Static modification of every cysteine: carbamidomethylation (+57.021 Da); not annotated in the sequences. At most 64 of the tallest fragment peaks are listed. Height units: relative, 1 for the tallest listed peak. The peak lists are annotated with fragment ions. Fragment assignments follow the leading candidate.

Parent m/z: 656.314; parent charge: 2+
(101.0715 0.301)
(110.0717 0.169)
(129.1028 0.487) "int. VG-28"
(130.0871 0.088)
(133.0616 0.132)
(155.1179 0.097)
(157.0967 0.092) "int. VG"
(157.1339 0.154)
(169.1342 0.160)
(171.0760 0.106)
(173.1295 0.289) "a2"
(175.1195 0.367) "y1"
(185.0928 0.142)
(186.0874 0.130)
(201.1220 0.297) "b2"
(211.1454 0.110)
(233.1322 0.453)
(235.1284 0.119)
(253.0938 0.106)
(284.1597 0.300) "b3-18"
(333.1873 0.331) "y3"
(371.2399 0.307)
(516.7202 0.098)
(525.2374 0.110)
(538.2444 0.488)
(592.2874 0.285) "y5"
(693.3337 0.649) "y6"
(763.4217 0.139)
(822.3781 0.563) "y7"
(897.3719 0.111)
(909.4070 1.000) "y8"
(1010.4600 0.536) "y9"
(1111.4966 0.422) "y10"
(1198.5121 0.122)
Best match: LSTTSETCVGTR (99%)
Modified residues: only the fixed ones | Formula: C51H90N16O22S | Monoisotopic mass: 1310.6136 Da | Share of listed intensity explained: 61% | Cleavages seen: 8 of 11 | Precursor neutral mass: 1310.613 Da

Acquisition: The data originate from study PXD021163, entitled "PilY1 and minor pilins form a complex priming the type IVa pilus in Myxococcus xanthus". Sample source (organism): Myxococcus xanthus DK 1622. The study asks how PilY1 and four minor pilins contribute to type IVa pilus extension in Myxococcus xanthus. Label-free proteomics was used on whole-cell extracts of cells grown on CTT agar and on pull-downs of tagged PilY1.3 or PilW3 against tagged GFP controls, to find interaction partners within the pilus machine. Digested with trypsin. Instrument = Q Exactive.